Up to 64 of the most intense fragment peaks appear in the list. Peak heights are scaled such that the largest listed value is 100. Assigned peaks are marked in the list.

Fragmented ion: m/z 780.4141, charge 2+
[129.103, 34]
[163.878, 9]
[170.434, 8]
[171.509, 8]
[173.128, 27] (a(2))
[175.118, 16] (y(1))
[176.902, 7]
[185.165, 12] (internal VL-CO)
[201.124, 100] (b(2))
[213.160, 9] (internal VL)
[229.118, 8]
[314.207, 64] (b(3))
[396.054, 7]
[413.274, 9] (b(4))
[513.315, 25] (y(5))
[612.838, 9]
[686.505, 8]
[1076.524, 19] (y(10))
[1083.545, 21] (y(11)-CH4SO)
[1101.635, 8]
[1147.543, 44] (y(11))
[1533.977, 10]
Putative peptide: TVLVANTSNM[+15.9949]PVAAR
Confidence: 0.90
Monoisotopic mass: 1558.8137 Da
Mass error: -0.1 ppm
Share of listed intensity explained: 75%
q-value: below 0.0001
Protein: A-type ATP synthase subunit A (atpA, A0A060HN08)
Protein's organism: Nitrososphaera viennensis
Measured neutral mass: 1558.814 Da

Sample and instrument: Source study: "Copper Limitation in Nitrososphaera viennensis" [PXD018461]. The sample was sourced from Nitrososphaera viennensis EN76. Sample details: strain: EN76; material: cells; treatment: copper limitation (TETA chelator); time: 13 days; extract: TRIzol protein extract. Enzyme used for proteolysis: trypsin. Data were collected on Q Exactive Plus. Where isotope peaks gave a fragment's charge, it was converted to its singly charged m/z.